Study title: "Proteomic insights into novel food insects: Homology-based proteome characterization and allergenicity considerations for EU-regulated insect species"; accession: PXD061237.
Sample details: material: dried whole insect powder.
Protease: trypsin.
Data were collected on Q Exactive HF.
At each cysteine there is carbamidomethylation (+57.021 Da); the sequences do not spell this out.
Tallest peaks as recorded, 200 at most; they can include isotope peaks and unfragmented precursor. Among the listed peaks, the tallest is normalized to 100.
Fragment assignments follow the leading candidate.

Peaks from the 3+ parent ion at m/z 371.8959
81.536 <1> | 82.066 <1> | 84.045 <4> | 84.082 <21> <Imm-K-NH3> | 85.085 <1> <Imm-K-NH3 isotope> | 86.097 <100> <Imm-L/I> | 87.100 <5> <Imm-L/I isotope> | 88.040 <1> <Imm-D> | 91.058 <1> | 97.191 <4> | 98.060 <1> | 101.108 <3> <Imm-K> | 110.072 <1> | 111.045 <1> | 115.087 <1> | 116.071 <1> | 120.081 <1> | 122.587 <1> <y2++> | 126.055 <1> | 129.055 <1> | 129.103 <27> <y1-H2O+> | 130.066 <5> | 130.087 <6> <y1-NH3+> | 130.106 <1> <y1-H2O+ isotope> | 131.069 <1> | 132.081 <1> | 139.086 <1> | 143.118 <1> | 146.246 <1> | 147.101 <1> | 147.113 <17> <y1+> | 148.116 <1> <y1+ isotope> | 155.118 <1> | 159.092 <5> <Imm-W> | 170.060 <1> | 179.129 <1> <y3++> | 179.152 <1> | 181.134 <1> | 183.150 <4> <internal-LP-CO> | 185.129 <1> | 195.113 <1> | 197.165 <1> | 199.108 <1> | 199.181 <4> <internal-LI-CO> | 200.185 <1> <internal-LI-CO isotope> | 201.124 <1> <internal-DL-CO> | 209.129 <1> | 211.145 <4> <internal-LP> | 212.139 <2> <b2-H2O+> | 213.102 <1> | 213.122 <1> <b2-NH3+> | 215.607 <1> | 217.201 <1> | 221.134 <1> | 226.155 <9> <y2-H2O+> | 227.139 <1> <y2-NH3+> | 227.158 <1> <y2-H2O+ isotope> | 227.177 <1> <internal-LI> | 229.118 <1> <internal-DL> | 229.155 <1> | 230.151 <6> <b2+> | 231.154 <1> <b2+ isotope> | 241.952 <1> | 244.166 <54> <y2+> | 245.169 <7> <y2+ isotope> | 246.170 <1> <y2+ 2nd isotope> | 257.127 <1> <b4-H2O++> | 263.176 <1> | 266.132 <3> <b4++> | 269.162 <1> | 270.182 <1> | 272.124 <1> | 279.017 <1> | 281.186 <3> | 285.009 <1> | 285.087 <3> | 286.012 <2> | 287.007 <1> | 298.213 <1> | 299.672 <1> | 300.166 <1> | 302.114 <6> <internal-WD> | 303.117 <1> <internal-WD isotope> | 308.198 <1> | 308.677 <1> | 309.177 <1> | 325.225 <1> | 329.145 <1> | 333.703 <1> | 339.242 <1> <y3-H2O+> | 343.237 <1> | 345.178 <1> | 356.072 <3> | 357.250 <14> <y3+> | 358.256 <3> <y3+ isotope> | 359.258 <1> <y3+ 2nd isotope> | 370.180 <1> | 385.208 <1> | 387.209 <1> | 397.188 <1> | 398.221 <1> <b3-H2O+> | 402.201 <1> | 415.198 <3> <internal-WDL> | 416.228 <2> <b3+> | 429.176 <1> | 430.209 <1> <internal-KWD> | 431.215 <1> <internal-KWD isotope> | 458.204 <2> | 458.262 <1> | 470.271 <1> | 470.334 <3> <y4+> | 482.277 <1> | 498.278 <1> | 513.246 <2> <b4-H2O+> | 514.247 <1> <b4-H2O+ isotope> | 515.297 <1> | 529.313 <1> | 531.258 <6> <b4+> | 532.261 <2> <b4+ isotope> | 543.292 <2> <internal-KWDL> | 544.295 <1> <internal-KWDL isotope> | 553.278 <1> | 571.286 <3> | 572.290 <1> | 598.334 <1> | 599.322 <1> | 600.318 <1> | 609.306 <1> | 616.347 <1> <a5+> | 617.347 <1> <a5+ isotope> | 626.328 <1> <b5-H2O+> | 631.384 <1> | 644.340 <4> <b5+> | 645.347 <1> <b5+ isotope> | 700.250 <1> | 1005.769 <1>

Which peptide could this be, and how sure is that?
TKWDLILPK
P(correct): 99%